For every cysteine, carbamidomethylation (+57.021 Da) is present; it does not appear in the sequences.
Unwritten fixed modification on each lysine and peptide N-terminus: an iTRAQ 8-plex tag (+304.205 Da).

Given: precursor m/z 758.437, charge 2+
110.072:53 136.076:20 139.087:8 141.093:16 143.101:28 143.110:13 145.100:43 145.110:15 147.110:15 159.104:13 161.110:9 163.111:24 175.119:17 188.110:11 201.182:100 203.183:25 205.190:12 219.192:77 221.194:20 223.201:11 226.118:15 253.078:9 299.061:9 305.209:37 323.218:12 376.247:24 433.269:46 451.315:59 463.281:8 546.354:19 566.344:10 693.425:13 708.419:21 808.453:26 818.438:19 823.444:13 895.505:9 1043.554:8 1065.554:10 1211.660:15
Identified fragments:
* 305.209 = whole tag
* 433.269 = b1
* 451.315 = y1
* 546.354 = b2
* 566.344 = y2
* 693.425 = b3
* 708.419 = y4
* 808.453 = b4
* 823.444 = y5
* 1065.554 = b7
Best candidate: QLFN(+0.98)AADK
Match confidence: secure, 99%
Modifications: deamidation on N4 | Molecular formula: C54[13C]14H110N16[15N]2O20 | Matched intensity: 28% | Cleavages seen: 6 of 7 | From protein: Reticulocalbin-3 (C7M84_021623, A0A3R7MFV7) | Residues: 173-180 | Protein's organism: Penaeus vannamei

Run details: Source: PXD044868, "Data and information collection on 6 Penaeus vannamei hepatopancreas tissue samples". Organism(s): Penaeus vannamei. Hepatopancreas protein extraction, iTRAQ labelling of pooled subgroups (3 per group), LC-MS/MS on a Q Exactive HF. Conditions of this sample: material: hepatopancreas; treatment: white spot syndrome virus infection; time: 12 h post infection. Proteolytic enzyme: trypsin. Instrument for these spectra: Q Exactive HF.